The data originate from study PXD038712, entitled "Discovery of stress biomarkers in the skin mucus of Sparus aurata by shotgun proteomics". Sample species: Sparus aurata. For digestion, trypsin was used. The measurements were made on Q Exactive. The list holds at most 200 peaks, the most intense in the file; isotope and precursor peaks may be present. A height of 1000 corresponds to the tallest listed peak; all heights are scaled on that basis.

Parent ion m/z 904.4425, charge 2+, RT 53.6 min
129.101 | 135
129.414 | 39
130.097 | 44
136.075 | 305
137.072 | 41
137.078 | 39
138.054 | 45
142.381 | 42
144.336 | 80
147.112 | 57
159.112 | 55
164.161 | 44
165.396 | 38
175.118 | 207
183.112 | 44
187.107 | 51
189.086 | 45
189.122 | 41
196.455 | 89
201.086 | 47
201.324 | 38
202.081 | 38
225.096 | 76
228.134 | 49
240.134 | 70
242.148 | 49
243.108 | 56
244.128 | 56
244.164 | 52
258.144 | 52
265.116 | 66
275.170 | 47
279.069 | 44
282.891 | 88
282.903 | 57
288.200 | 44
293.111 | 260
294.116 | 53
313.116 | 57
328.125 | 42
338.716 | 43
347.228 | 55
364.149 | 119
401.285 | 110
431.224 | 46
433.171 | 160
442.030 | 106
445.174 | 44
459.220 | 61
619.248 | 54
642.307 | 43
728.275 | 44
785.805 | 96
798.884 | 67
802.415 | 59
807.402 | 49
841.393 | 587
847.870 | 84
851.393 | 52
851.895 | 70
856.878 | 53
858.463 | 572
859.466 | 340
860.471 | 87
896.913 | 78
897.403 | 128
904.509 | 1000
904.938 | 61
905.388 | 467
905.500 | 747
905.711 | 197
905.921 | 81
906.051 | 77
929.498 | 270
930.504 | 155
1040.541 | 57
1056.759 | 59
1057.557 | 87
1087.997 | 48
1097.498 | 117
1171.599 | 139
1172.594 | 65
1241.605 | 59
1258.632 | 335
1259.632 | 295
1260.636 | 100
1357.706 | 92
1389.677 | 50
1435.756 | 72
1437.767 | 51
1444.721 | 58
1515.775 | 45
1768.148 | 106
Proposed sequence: YEASVSNQAPTGSEVIR
Posterior probability: 0.99
Modifications: none; Elemental formula: C76H122N22O29; Calculated mass: 1806.8748 Da; Backbone bonds with an ion: 10 of 16; Organism: Sparus aurata; Residues the ladder does not order: Y1-E2, P10-V15
Ions assigned: imm Y at 136.075, imm Y M+1 at 137.078, y1+ at 175.118, ASV-H2O internal at 240.134, ASV internal at 258.144, a2+ at 265.116, y2+ at 288.200, b2+ at 293.111, b2+ M+1 at 294.116, b3+ at 364.149, b4-H2O+ at 433.171, y8+ at 858.463, y8+ M+1 at 859.466, y8+ M+2 at 860.471, y9+ at 929.498, y9+ M+1 at 930.504, y10-NH3+ at 1040.541, y10+ at 1057.557, y11+ at 1171.599, y11+ M+1 at 1172.594, y12-NH3+ at 1241.605, y12+ at 1258.632, y12+ M+1 at 1259.632, y12+ M+2 at 1260.636, y13+ at 1357.706, y14+ at 1444.721, y15+ at 1515.775